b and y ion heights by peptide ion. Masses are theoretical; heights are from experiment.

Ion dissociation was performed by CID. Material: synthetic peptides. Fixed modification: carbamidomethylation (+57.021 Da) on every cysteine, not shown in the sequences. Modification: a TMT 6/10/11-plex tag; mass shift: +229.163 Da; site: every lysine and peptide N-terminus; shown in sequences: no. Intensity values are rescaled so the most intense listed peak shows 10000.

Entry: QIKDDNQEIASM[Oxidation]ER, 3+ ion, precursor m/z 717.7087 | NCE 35
358.229 [400] b1 | 361.679 [100] y6(2+)
414.789 [400] b3(2+) | 471.313 [600] b2
472.302 [4500] b4(2+) | 529.816 [10000] b5(2+)
538.229 [300] y4 | 586.837 [900] b6(2+)
609.266 [500] y5 | 650.867 [1400] b7(2+)
662.278 [100] y11(2+) | 722.350 [100] y6
771.930 [1600] b9(2+) | 807.449 [1500] b10(2+)
840.907 [300] y12(2+) | 851.393 [600] y7
897.449 [600] y13(2+) | 924.482 [200] b12(2+)
943.598 [200] b4 | 979.451 [300] y8
989.004 [1200] b13(2+) | 1058.625 [200] b5
1093.494 [2300] y9 | 1208.521 [800] y10

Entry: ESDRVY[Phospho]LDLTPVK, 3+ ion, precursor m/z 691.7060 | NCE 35
286.702 [400] y3(2+) | 359.213 [800] b1
376.276 [1801] y1 | 408.724 [300] b5(2+)
446.245 [100] b2 | 475.344 [600] y2
530.239 [600] b6(2+) | 561.272 [1000] b3
572.397 [6899] y3 | 586.781 [800] b7(2+)
629.338 [300] y8(2+) | 644.295 [10000] b8(2+)
673.445 [2400] y4 | 678.872 [300] y9(2+)
700.837 [1899] b9(2+) | 717.373 [200] b4
751.360 [2700] b10(2+) | 756.923 [1100] y10(2+)
786.529 [2400] y5 | 799.887 [300] b11(2+)
814.437 [100] y11(2+) | 849.421 [500] b12(2+)
857.953 [100] y12(2+) | 901.556 [300] y6
1014.640 [100] y7 | 1287.582 [100] b8
1400.666 [100] b9

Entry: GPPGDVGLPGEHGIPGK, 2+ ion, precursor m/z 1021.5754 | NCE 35
376.276 [1300] y1 | 433.297 [300] y2
512.293 [100] y8(2+) | 530.350 [10000] y3
538.319 [200] b4 | 643.434 [500] y4
645.872 [100] y11(2+) | 653.346 [6401] b5
671.851 [200] b12(2+) | 695.406 [300] y12(2+)
700.456 [1899] y5 | 752.414 [800] b6
752.920 [200] y13(2+) | 756.904 [500] b14(2+)
781.430 [200] y14(2+) | 805.430 [300] b15(2+)
809.435 [1200] b7 | 829.957 [300] y15(2+)
833.941 [200] b16(2+) | 837.514 [1801] y6
878.483 [3899] y16(2+) | 922.520 [5698] b8
966.557 [200] y7 | 1076.594 [300] b10
1120.631 [5000] y9 | 1205.636 [1700] b11
1233.715 [400] y10 | 1290.737 [1100] y11
1342.695 [1200] b12 | 1389.805 [3701] y12
1399.717 [1300] b13 | 1504.832 [100] y13
1512.801 [5601] b14 | 1658.906 [300] y15
1666.875 [100] b16 | 1755.959 [300] y16

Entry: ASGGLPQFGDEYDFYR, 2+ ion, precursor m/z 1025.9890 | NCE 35
301.207 [400] b1 | 338.182 [200] y2
388.239 [700] b2 | 445.261 [1500] b3
485.251 [5601] y3 | 502.282 [5298] b4
600.278 [400] y4 | 615.366 [7998] b5
712.419 [300] b6 | 718.810 [100] y11(2+)
763.341 [2200] y5 | 840.478 [2100] b7
875.889 [600] y15(2+) | 892.384 [8398] y6
987.546 [1600] b8 | 1007.411 [400] y7
1044.568 [400] b9 | 1064.432 [1500] y8
1159.594 [7998] b10 | 1211.500 [1600] y9
1288.637 [2000] b11 | 1339.559 [200] y10
1436.612 [10000] y11 | 1451.700 [700] b12
1549.696 [700] y12 | 1566.727 [4800] b13
1606.717 [500] y13 | 1663.739 [800] y14
1713.796 [400] b14 | 1750.771 [1400] y15
1876.859 [700] b15

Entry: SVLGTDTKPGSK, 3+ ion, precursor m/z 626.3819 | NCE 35
317.202 [500] b1 | 376.276 [500] y1
416.271 [800] b2 | 463.308 [300] y2
487.824 [500] y5(2+) | 520.329 [300] y3
529.355 [1000] b3 | 538.347 [10000] y6(2+)
586.376 [500] b4 | 595.861 [600] y7(2+)
630.882 [200] b8(2+) | 646.385 [200] y8(2+)
674.895 [1300] y9(2+) | 679.408 [100] b9(2+)
687.424 [300] b5 | 707.919 [200] b10(2+)
731.438 [1300] y10(2+) | 751.435 [400] b11(2+)
780.972 [700] y11(2+) | 802.451 [4800] b6
903.498 [200] b7 | 1075.688 [100] y6
1260.756 [100] b8

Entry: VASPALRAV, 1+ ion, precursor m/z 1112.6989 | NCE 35
329.239 [1000] b1 | 345.224 [100] y3
400.276 [2400] b2 | 458.309 [500] y4
487.308 [4800] b3 | 529.346 [200] y5
584.361 [300] b4 | 626.398 [3101] y6
655.398 [4800] b5 | 713.430 [1700] y7
768.482 [5400] b6 | 784.468 [1400] y8
924.583 [10000] b7 | 995.620 [4399] b8